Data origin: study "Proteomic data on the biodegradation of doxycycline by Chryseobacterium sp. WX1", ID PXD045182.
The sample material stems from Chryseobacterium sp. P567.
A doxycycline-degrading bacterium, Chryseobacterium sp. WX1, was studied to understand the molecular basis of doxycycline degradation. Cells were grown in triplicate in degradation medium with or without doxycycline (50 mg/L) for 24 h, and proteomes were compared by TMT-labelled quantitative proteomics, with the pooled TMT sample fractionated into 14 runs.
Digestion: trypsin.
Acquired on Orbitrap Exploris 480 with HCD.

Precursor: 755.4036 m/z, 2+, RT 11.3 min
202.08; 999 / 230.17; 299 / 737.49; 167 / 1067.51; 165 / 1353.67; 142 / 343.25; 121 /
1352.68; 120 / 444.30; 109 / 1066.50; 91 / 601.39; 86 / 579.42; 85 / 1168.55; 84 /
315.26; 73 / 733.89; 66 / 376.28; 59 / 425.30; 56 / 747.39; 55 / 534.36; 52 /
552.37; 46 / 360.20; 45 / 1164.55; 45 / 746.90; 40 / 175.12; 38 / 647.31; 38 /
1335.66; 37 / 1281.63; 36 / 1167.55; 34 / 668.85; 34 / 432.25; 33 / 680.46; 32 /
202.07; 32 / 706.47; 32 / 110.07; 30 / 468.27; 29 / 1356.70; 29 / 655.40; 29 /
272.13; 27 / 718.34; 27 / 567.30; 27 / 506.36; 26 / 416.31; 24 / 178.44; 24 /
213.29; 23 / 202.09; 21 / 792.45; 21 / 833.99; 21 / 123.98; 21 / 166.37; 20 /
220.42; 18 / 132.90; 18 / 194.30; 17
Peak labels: {"y1 +R": 175.12, "y3 +AN": 360.20, "y6 +ASE": 647.31, "y7 +A": 718.34, "y10 +PNH": 1066.50, "y11 +T": 1167.55, "b1 +[TMT6plex]-I": 343.25, "b2 +T": 444.30, "b4 +PN": 655.40, "b5 +H": 792.45, "b6++ +A": 432.25, "y2-NH3": 272.13, "a1": 315.26, "a2": 416.31, "precursor-NH3++": 746.90, "immonium H": 110.07, "tag ion": 230.17}
Best match: [TMT6plex]-ITPNHAASEANR
Confidence in the match: 99%
Not ruled out: none
Mods: a TMT 6/10/11-plex tag on the N-terminus; Molecular formula: C60[13C]4H105N20[15N]O21; Calculated monoisotopic mass: 1508.7898 Da; Precursor mass error: +1.9 ppm; Share of listed intensity explained: 28%; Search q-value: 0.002; Residues whose order the peaks leave open: P3-N4, A7-E9, A10-N11